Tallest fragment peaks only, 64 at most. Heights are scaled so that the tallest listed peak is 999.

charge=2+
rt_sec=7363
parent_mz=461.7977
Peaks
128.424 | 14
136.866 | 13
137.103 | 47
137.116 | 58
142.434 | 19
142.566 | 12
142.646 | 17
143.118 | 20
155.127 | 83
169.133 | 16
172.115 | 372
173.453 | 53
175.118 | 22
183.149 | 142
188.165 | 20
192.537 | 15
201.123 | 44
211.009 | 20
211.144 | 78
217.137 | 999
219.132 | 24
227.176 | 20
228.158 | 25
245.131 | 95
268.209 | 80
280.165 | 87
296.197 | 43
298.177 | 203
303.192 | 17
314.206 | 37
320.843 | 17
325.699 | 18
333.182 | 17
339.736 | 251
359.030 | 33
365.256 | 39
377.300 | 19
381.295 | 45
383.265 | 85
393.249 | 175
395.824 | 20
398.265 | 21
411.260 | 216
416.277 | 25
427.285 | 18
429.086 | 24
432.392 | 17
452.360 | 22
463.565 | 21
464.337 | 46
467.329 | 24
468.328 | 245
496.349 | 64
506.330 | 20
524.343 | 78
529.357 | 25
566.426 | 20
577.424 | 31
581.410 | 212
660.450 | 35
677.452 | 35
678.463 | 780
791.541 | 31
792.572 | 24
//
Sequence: MLPLSLLK[Label:13C(6)15N(2)]
Posterior probability: 0.99
Could also be: none close
Monoisotopic mass: 921.5813 Da; Cleavages seen: 7 of 7; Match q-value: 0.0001; Organism: Homo sapiens; Observed mass: 921.581 Da; Residues the ladder does not order: none
Peak identities: 137.116 [y1-H2O]; 155.127 [y1]; 183.149 [int. LP-CO]; 201.123 [int. LS]; 211.144 [int. LP]; 217.137 [a2]; 227.176 [int. LL]; 245.131 [b2]; 268.209 [y2]; 280.165 [int. PLS-H2O]; 296.197 [int. LSL-H2O]; 298.177 [int. PLS]; 314.206 [int. LSL]; 339.736 [y6++]; 381.295 [y3]; 411.260 [int. LPLS]; 468.328 [y4]; 524.343 [int. PLSLL]; 581.410 [y5]; 660.450 [y6-H2O]; 678.463 [y6]; 791.541 [y7]

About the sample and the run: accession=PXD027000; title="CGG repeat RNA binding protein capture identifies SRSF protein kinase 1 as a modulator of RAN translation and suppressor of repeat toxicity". Organism(s): Homo sapiens. Sample details: strain: HEK293T; material: cells; extract: FLAG pull-down of PP7-tagged RNA. Digestion protease: trypsin. Which instrument and fragmentation? Orbitrap Fusion and HCD.